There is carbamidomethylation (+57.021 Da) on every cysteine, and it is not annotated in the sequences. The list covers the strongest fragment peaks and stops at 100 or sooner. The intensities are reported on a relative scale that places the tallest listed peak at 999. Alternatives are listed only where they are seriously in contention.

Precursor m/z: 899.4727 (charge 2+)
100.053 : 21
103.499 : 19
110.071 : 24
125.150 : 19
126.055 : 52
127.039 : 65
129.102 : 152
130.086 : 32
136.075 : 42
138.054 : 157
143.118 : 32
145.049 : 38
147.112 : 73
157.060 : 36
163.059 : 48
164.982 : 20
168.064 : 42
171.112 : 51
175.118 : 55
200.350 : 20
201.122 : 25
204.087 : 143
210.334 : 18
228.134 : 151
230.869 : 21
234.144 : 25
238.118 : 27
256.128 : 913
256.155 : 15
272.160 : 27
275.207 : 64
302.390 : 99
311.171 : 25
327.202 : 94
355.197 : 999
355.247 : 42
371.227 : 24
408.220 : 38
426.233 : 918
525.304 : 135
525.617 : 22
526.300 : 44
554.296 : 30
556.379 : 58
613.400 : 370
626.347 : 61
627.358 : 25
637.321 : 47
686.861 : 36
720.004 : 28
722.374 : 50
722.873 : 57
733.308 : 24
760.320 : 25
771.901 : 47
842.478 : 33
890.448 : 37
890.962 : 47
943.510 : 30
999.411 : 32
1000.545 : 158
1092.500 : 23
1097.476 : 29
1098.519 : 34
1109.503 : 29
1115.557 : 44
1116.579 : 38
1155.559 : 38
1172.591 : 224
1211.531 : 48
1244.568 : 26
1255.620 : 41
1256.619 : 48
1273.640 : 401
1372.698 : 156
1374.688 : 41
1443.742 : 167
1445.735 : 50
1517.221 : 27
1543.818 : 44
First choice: [Formyl]-QVVAVTGDGTNDGPALKK (90%)
Modifications: formylation on the N-terminus; Formula: C76H128N22O28; Calculated mass: 1796.9268 Da; Error: +2.2 ppm; Share of listed intensity explained: 80%; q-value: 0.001
Peak assignments: 129.102 -> y1-H2O; 130.086 -> y1-NH3; 143.118 -> internal VA-CO; 147.112 -> y1; 157.060 -> b1; 171.112 -> internal VA; 201.122 -> internal VT; 228.134 -> a2; 238.118 -> b2-H2O; 256.128 -> b2; 272.160 -> internal AVT; 275.207 -> y2; 327.202 -> a3; 355.197 -> b3; 371.227 -> internal VAVT; 408.220 -> b4-H2O; 426.233 -> b4; 525.304 -> b5; 526.300 -> b5 13C; 556.379 -> y5; 613.400 -> y6; 626.347 -> b6; 627.358 -> b6 13C; 637.321 -> y13 2+; 686.861 -> y14 2+; 722.374 -> y15 2+; 722.873 -> y15 2+ 13C; 771.901 -> y16 2+; 842.478 -> y8; 890.448 -> parent-H2O 2+; 890.962 -> parent-NH3 2+; 943.510 -> y9; 1000.545 -> y10; 1098.519 -> y11-NH3; 1115.557 -> y11; 1155.559 -> y12-NH3; 1172.591 -> y12; 1255.620 -> y13-H2O; 1256.619 -> y13-NH3; 1273.640 -> y13; 1372.698 -> y14; 1443.742 -> y15

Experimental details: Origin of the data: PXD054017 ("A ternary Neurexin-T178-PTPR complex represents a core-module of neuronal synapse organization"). Organisms in this study: Mus musculus and Rattus norvegicus. Conditions of this sample: material: brain membrane fraction; treatment: none (input membranes); method: Q Exactive HF-X, HCD top25. The enzyme used for digestion was trypsin. MS2 fragmentation method: HCD.